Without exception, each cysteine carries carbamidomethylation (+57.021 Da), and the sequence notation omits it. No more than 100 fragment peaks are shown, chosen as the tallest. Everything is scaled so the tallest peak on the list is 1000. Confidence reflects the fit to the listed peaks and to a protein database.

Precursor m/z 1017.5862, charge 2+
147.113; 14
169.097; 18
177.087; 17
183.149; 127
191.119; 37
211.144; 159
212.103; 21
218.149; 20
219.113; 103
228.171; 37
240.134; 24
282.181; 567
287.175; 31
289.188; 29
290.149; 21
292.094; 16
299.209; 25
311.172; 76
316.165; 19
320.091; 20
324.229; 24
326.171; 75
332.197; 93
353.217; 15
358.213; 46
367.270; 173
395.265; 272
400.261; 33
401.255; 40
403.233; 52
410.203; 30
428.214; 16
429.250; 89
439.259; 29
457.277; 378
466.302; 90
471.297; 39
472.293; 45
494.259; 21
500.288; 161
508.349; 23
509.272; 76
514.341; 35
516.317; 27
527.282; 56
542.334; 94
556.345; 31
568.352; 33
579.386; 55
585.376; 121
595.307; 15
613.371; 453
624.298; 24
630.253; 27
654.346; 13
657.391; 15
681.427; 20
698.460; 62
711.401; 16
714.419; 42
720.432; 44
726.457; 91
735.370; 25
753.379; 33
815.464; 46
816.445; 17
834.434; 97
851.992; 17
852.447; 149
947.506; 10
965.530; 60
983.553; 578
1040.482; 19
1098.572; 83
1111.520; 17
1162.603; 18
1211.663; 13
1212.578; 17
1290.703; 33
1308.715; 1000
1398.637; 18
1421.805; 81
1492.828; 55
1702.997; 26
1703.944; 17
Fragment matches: 147.113 = y1 +K | 218.149 = y2 +A | 289.188 = y3 +A | 457.277 = y5 +PA | 556.345 = y6 +V | 657.391 = y7 +T | 714.419 = y8 +G | 815.464 = y9 +T | 983.553 = y11 +PA | 1098.572 = y12 +D | 1211.663 = y13 +L | 1308.715 = y14 +P | 1421.805 = y15 +L | 711.401 = y15^2 | 1492.828 = y16 +A | 851.992 = y18^2 +PL | 219.113 = b2 +FA | 332.197 = b3 +L | 429.250 = b4 +P | 542.334 = b5 +L | 613.371 = b6 +A | 726.457 = b7 +L | 965.530 = y11-H2O | 1290.703 = y14-H2O | 191.119 = a2 | 401.255 = a4 | 514.341 = a5 | 585.376 = a6 | 698.460 = a7 | 169.097 = internal PA | 183.149 = internal LP-CO | 211.144 = internal LP | 240.134 = internal PAA | 282.181 = internal ALP | 311.172 = internal PAAA | 324.229 = internal LPL | 326.171 = internal PLD | 395.265 = internal ALPL | 428.214 = internal PATGT | 439.259 = internal LPLD | 494.259 = internal PLDPA | 527.282 = internal PATGTV | 595.307 = internal PLDPAT
Best match: FALPLALPLDPATGTVPAAAK, 99%
PTMs: none
Formula: C96H156N22O26
Calculated mass: 2033.1561 Da
Matched intensity: 75%
Bond coverage: 17 of 20
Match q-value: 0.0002
Organism: Verticillium dahliae

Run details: Source species: Verticillium dahliae JR2. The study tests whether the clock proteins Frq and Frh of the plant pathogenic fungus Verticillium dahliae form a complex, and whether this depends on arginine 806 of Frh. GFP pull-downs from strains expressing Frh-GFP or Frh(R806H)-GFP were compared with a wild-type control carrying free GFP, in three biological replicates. Sample conditions: strain: JR2; material: mycelium; medium: simulated xylem medium; time: 2 days; extract: GFP pull-down eluate. Proteins were proteolysed with trypsin. Instrument for these spectra: Q Exactive HF. Fragments with a clear isotope pattern were recalculated as singly charged ions.